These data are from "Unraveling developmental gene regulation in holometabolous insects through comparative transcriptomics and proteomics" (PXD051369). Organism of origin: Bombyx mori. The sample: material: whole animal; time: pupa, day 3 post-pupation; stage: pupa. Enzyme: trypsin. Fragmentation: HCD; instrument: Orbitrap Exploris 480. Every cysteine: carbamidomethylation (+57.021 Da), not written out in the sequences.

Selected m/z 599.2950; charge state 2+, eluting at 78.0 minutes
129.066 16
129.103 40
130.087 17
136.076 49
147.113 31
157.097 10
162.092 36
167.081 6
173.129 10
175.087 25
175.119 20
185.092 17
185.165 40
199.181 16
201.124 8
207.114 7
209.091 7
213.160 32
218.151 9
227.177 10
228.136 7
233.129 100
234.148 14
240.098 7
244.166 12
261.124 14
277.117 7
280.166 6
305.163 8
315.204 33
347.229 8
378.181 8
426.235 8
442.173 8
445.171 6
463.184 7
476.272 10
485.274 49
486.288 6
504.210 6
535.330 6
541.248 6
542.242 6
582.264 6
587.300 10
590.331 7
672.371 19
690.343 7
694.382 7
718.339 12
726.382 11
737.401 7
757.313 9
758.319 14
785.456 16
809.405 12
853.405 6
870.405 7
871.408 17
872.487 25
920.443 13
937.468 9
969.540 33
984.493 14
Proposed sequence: [Delta:H(2)C(2)]-AYQDAFEISK
Assignment confidence: high, 85%
Mods: an acetaldehyde adduct on the N-terminus
Monoisotopic mass: 1196.5714 Da
Mass error: +3.4 ppm
Matched intensity: 33%
Neutral mass: 1196.575 Da
Stretches of unproven order: A1-Y2, A5-F6
Peak assignments: {"129.103": "y1-18", "130.087": "y1-17", "136.076": "imm Y", "147.113": "y1", "233.129": "a2", "234.148": "y2", "261.124": "b2", "347.229": "y3", "463.184": "internal DAFE", "476.272": "y4", "504.210": "b4", "694.382": "y6", "809.405": "y7", "920.443": "y8-17", "937.468": "y8"}